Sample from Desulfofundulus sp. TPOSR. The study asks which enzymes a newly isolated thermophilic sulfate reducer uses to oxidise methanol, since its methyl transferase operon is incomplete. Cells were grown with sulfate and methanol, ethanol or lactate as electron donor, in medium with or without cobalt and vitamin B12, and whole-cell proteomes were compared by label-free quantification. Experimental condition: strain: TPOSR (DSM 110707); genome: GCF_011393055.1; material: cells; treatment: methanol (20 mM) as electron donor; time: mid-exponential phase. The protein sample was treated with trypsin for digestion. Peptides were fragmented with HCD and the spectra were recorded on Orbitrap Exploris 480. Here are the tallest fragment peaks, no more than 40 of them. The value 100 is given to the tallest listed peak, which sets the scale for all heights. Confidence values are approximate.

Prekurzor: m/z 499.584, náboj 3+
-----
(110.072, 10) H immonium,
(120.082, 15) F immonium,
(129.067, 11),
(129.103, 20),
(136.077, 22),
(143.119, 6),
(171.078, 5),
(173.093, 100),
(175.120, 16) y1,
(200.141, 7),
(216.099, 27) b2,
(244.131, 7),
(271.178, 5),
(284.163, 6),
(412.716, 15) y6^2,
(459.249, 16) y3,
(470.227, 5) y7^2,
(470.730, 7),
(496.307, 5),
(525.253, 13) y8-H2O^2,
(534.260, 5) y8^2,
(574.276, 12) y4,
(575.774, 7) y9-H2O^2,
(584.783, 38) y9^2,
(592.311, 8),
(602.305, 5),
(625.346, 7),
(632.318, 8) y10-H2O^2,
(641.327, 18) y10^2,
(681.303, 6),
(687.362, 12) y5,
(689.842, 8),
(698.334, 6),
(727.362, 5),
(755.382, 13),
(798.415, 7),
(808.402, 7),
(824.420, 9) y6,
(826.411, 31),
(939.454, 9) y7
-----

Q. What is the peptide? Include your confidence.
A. TNITQDHLDFHR, 99%

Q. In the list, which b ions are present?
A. b2.

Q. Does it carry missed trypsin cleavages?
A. None present.

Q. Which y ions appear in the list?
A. y1, y3, y4, y5, y6, y7, y8, y9 and y10.

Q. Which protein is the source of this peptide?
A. UDP-N-acetylmuramoyl-L-alanyl-D-glutamate--2,6-diaminopimelate ligase (murE, A0A1M6CC27, Desulfofundulus thermosubterraneus), residues 198 to 209.